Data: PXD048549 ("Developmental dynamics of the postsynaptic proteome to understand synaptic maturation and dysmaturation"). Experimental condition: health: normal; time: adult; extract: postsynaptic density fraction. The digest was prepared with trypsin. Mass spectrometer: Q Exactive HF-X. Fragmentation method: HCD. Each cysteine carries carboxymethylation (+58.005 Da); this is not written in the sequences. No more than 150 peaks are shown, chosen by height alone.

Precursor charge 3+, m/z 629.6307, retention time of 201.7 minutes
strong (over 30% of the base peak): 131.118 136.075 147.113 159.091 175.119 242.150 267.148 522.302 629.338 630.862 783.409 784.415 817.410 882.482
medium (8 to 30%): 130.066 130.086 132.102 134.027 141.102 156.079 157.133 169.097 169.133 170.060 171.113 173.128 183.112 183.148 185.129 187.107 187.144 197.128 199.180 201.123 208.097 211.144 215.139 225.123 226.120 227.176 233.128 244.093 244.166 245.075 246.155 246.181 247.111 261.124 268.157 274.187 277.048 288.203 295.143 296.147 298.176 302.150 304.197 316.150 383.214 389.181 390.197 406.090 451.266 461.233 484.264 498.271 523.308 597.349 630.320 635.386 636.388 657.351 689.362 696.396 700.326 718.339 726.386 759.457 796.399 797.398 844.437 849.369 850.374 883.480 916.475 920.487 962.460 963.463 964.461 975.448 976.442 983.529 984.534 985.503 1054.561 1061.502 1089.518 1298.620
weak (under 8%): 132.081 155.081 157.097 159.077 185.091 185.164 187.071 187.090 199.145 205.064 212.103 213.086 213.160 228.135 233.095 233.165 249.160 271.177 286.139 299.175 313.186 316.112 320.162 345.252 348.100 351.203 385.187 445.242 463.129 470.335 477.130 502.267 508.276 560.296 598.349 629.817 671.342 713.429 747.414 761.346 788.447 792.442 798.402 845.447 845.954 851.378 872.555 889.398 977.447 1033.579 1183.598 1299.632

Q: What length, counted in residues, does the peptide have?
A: Number of residues: 16.

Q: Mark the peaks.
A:
| m/z | ion |
|---|---|
| 159.09 | Imm-W |
| 175.12 | y1 |
| 225.12 | b2-17 |
| 242.15 | b2 |
| 246.16 | y2 |
| 286.14 | int(VGE) |
| 299.18 | y5^2+ |
| 316.11 | int(DEA) |
| 383.21 | y3 |
| 406.09 | int(CDE) |
| 463.13 | int(WCD) |
| 477.13 | int(CDEA) |
| 484.26 | y4 |
| 597.35 | y5 |
| 598.35 | y5 iso1 |
| 726.39 | y6 |
| 783.41 | y7 |
| 784.42 | y7 iso1 |
| 882.48 | y8 |
| 883.48 | y8 iso1 |
| 983.53 | y9 |
| 984.53 | y9 iso1 |
| 1054.56 | y10 |
| 1183.60 | y11 |
| 1298.62 | y12 |
| 1299.63 | y12 iso1 |

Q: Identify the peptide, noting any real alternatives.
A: LQWCDEATVGEITHAR
Match confidence: very high